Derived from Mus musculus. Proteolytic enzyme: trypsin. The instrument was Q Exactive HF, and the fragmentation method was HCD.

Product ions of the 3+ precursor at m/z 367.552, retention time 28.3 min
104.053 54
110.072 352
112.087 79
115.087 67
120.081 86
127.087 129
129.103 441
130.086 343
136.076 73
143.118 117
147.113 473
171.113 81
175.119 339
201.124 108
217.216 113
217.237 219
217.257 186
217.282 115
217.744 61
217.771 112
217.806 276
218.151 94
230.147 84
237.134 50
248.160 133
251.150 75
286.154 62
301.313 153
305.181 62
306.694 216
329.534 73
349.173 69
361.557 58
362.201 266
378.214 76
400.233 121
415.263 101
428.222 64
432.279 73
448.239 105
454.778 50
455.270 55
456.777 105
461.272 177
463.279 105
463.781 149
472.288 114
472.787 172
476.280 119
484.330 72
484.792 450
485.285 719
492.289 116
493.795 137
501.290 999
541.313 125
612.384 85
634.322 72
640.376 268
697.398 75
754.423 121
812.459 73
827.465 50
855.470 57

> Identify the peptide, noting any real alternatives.
VGDRVLVGGTK
Match probability: 99%

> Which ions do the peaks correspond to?
imm. R-NH3 (112.09); a2 (129.10); y1-NH3 (130.09); y1 (147.11); y2-H2O (230.15); y2 (248.16); y3 (305.18); y4 (362.20); a4 (400.23); y8²⁺ (415.26); b4 (428.22); y5 (461.27); y10-H2O²⁺ (492.29); y10²⁺ (501.29); a6 (612.38); b6 (640.38)

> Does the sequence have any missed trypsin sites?
n = 1; after R4.

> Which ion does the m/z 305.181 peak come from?
The peak at m/z 305.181 is the ion y3, which here means the last 3 residues (GTK), charge 1+.

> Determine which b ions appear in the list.
b4 and b6.

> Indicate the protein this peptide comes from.
CAP-Gly domain-containing linker protein 1 (Clip1, Q922J3), residues 213 to 223.